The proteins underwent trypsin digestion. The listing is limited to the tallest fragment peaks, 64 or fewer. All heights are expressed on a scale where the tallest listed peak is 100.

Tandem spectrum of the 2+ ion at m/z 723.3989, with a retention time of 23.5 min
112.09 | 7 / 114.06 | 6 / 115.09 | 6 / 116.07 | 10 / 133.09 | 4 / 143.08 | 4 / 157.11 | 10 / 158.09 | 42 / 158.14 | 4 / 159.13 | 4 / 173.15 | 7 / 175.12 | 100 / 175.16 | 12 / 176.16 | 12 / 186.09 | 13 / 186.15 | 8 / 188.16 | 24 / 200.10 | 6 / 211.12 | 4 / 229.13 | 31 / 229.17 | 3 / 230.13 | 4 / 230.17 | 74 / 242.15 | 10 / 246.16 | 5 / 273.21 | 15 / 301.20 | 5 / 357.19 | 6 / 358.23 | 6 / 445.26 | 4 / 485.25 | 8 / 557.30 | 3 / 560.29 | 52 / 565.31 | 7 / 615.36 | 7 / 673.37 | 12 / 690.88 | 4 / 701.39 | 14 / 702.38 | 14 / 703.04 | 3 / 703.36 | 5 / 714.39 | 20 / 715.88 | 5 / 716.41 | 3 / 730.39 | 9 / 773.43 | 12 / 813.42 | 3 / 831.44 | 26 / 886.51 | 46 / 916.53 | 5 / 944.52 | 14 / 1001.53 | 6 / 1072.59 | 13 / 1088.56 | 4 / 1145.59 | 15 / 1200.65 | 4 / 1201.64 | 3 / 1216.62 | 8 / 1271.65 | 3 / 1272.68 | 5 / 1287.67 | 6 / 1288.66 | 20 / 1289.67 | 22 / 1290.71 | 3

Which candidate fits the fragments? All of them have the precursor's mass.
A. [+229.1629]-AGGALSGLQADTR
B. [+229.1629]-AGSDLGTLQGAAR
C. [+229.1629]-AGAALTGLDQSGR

Candidate B: [+229.1629]-AGSDLGTLQGAAR. The number of matched b and y ions is 6 for A, 19 for B and 5 for C.

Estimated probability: 0.99
Assignments: [(112.09, "Imm-R-NH3"), (115.09, "int. AA-CO"), (143.08, "int. AA"), (157.11, "y1-H2O"), (158.09, "y1-NH3"), (175.12, "y1"), (186.09, "int. QG"), (200.10, "int. GAA"), (229.13, "y2-NH3"), (230.17, "whole tag"), (242.15, "int. LQ"), (246.16, "y2"), (273.21, "a1"), (301.20, "b1"), (357.19, "y4-NH3"), (358.23, "b2"), (445.26, "b3"), (485.25, "y5-NH3"), (560.29, "b4"), (615.36, "y6"), (673.37, "b5"), (714.39, "parent-H2O^2"), (716.41, "y7"), (730.39, "b6"), (773.43, "y8"), (813.42, "b7-H2O"), (831.44, "b7"), (886.51, "y9"), (916.53, "a8"), (944.52, "b8"), (1001.53, "y10"), (1072.59, "b9"), (1088.56, "y11"), (1145.59, "y12"), (1200.65, "b11")]